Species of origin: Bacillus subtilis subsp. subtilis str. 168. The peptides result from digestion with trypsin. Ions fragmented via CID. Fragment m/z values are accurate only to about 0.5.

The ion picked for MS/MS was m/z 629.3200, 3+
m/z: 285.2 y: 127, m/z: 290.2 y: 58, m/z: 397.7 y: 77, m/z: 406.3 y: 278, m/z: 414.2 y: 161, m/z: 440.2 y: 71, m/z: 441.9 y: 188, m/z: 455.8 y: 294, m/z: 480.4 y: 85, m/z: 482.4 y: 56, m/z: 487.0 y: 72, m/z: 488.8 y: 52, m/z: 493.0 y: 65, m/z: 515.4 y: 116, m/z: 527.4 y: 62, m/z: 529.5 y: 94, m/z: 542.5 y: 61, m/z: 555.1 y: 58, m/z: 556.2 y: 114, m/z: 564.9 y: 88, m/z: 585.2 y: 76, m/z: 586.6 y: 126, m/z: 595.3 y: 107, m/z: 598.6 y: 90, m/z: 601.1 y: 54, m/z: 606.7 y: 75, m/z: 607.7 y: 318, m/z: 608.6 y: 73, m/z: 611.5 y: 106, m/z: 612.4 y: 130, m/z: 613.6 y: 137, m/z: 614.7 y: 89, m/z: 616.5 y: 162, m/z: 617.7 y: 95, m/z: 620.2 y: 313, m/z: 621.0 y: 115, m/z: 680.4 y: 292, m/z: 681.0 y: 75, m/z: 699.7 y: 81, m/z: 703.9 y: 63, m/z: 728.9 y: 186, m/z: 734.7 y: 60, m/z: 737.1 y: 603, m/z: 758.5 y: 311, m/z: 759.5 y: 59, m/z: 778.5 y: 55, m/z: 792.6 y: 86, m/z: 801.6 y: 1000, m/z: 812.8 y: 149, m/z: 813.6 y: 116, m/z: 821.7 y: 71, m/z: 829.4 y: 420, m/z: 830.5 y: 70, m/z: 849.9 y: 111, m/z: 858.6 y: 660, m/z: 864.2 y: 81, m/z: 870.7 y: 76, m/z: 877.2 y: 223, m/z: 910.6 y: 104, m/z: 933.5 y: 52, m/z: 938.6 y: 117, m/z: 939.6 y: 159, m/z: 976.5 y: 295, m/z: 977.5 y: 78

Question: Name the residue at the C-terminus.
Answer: That is lysine (K).

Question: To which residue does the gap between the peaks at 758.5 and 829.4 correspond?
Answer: Observed 70.9, residue mass 71.0, matched to alanine (A).

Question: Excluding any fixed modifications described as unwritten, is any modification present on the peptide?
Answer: Yes. What should be reported: carbamidomethylation on the N-terminus.

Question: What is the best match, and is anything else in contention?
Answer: (cam)-LNEIQRVFAYDFEGK [85%]

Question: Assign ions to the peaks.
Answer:
595.3 y5
758.5 y6
829.4 y7
976.5 y8
488.8 y8^2
616.5 y10^2
680.4 y11^2
737.1 y12^2
801.6 y13^2
858.6 y14^2
285.2 b2
414.2 b3
527.4 b4
910.6 b7
455.8 b7^2
564.9 b9^2
703.9 b11^2
870.7 b14^2
406.3 b6^2 or y7-H2O^2
480.4 y4 or y8-NH3^2
529.5 b8^2 or y9-H2O^2
759.5 y6 13C
830.5 y7 13C
977.5 y8 13C

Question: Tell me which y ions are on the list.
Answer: y5, y6, y7, y8, y10, y11, y12, y13 and y14.

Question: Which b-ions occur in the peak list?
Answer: b2, b3, b4, b7, b9, b11 and b14.

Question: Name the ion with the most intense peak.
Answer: At m/z 801.6: y13^2, corresponding to the last 13 residues (EIQRVFAYDFEGK), charge 2+.